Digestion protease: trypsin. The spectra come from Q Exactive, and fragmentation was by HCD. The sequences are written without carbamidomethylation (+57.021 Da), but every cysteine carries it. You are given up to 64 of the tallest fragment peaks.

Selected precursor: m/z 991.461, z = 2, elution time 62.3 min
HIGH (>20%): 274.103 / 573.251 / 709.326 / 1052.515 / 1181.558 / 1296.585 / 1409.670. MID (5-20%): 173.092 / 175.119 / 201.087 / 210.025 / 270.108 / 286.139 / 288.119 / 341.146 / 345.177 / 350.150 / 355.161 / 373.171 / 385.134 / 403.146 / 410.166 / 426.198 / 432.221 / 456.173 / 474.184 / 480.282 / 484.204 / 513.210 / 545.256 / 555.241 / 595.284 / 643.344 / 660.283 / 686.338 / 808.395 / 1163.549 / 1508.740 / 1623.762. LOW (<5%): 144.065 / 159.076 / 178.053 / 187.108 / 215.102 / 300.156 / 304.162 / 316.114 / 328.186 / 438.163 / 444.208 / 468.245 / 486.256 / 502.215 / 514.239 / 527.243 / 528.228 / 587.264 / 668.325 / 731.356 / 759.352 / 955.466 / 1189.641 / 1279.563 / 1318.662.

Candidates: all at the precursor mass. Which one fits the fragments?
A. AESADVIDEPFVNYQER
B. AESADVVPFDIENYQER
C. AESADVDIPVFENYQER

AESADVIDEPFVNYQER (A). Matched b and y ions: 18 for A, 12 for B and 13 for C.

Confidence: 99%
Assigned peaks:
y1	175.119
y2	304.162
y3	432.221
y4	595.284
y5	709.326
y6	808.395
y7	955.466
y8	1052.515
y9	1181.558
y10	1296.585
y11	1409.670
y12	1508.740
y13	1623.762
b2	201.087
b3	288.119
b5	474.184
b6	573.251
b7	686.338
y9-H2O	1163.549
y10-NH3	1279.563
b3-H2O	270.108
b4-H2O	341.146
b5-H2O	456.173
b6-H2O	555.241
b7-H2O	668.325
a2	173.092
a6	545.256
SA internal	159.076
DV-CO internal	187.108
DV internal	215.102
SAD internal	274.103
ADV internal	286.139
DVI internal	328.186
SADV internal	373.171
ESAD internal	403.146